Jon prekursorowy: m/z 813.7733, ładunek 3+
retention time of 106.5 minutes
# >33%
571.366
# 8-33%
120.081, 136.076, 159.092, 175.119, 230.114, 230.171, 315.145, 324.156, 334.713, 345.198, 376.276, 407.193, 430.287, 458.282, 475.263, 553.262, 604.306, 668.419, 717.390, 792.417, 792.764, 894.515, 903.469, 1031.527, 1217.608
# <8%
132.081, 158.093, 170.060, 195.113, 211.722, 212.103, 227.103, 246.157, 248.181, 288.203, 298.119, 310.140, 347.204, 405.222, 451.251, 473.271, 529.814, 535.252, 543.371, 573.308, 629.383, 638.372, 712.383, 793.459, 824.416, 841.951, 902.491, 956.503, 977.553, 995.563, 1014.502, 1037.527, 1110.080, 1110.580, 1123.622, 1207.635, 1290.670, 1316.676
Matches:
1. [TMT6plex]-DILPPETQVWQWIEQTAR	0.99
Modifications: a TMT 6/10/11-plex tag on the N-terminus
Molecular formula: C109[13C]4H172N27[15N]O32
Monoisotopic mass: 2438.2797 Da
Precursor error: +7.5 ppm
Cleavages seen: 16 of 17
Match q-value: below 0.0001
Annotation:
y1+ 175.119
y2+ 246.157
y3+ 347.204
y4+ 475.263
y5+ 604.306
y6+ 717.390
y7+ 903.469
y8+ 1031.527
y9+ 1217.608
y10+ 1316.676
b1+ 345.198
b2+ 458.282
b3+ 571.366
b4+ 668.419
b6+ 894.515
b7+ 995.563
b8+ 1123.622
y1-NH3+ 158.093
y8-NH3+ 1014.502
b7-H2O+ 977.553
a2+ 430.287
a3+ 543.371
internal-PP 195.113
internal-TQ-H2O 212.103
internal-PE 227.103
internal-TQ 230.114
internal-WQ 315.145
internal-PPE 324.156
internal-PPETQ 553.262
imm W 159.092
cleaved tag 230.171

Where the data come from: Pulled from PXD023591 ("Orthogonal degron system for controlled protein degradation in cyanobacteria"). In terms of species, the sample is from Synechococcus elongatus PCC 7942 = FACHB-805. Sample details: strain: PCC 7942; method: TMT labelling, nanoLC-MS/MS Q Exactive HF-X, HCD DDA; mixed conditions: uninduced, 2 h induced, 4 h induced degron system (3 replicates each). Proteolysis was carried out with trypsin.